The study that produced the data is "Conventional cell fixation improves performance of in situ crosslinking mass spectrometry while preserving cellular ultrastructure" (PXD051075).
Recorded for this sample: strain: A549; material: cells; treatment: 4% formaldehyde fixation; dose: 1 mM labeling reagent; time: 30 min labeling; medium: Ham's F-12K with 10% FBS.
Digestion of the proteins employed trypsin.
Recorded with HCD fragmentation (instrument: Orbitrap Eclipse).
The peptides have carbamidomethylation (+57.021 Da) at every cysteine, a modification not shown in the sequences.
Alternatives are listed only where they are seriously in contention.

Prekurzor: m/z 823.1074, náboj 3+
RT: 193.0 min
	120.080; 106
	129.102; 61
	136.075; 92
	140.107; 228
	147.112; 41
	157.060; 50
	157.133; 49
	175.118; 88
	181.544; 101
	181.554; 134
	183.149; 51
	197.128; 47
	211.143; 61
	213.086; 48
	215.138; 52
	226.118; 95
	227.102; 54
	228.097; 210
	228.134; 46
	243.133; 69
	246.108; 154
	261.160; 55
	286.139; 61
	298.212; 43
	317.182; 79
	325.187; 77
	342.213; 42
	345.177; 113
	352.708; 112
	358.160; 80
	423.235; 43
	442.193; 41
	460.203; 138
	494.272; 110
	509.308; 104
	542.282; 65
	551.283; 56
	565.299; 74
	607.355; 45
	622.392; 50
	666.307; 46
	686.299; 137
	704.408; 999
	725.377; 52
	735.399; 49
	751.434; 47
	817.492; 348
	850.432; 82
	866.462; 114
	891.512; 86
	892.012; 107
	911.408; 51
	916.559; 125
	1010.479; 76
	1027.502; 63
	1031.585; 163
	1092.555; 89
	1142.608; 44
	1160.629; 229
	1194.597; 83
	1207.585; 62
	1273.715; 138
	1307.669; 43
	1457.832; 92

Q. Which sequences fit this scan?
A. SSAVDPEPQVK(+56.03)LEDVLPLAFTR
How sure: 90%
Also possible: none in contention

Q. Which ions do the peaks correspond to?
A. 120.080 [imm. F], 157.060 [b2-H2O], 175.118 [y1], 183.149 [int LP-CO], 211.143 [int LP], 213.086 [int DP], 215.138 [int LE-CO], 226.118 [int PQ], 227.102 [int PE], 228.097 [b3-H2O], 228.134 [int QV], 243.133 [int LE], 246.108 [b3], 286.139 [int AVD], 298.212 [int K(+56.03)L], 317.182 [a4], 325.187 [int PQV], 345.177 [b4], 352.708 [y6^2+], 358.160 [int LED], 423.235 [y3], 442.193 [b5-H2O], 460.203 [b5], 494.272 [y4], 509.308 [int PQVK(+56.03)], 542.282 [int K(+56.03)LED], 551.283 [int PEPQV], 607.355 [y5], 622.392 [int PQVK(+56.03)L], 686.299 [b7], 704.408 [y6], 735.399 [int PEPQVK(+56.03)], 751.434 [int PQVK(+56.03)LE], 817.492 [y7], 891.512 [y15^2+], 892.012 [y15^2+ 13C], 911.408 [b9], 916.559 [y8], 1010.479 [b10], 1031.585 [y9], 1160.629 [y10], 1194.597 [b11], 1273.715 [y11], 1457.832 [y12]

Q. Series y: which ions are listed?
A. y1, y3, y4, y5, y6, y7, y8, y9, y10, y11, y12 and y15.